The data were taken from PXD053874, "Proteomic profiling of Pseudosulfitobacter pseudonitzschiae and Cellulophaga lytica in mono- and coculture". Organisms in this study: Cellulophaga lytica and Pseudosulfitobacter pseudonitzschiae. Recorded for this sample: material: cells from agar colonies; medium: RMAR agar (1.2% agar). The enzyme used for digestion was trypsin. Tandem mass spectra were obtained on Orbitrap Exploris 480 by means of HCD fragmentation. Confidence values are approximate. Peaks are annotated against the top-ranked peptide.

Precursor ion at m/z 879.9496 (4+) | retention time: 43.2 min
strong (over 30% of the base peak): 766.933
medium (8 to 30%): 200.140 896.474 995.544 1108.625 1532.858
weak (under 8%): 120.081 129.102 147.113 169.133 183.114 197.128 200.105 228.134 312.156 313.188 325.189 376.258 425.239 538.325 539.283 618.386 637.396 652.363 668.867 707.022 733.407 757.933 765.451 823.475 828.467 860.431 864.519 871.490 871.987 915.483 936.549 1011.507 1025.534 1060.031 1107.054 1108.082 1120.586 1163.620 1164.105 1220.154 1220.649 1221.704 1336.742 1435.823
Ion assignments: imm F = 120.081, y1-H2O = 129.102, y1 = 147.113, y19^3+ = 707.022, b8 = 823.475, b9 = 936.549, y18^2+ = 1011.507, y19^2+ = 1060.031
Candidate: ALINNPSIIFADEPSGNLDSESADNLHKLFFK (0.60)
Observed mass: 3515.769 Da
Likely also present: NLPVDLLVYDLETKK (2+, m/z 880.50): b2 = 228.134, b3 = 325.189, y3 = 376.258, b5 = 539.283, y5 = 618.386, y6 = 733.407, b7 = 765.451, b8 = 864.519, y7 = 896.474, y8 = 995.544, y9 = 1108.625, y11 = 1336.742, y13 = 1532.858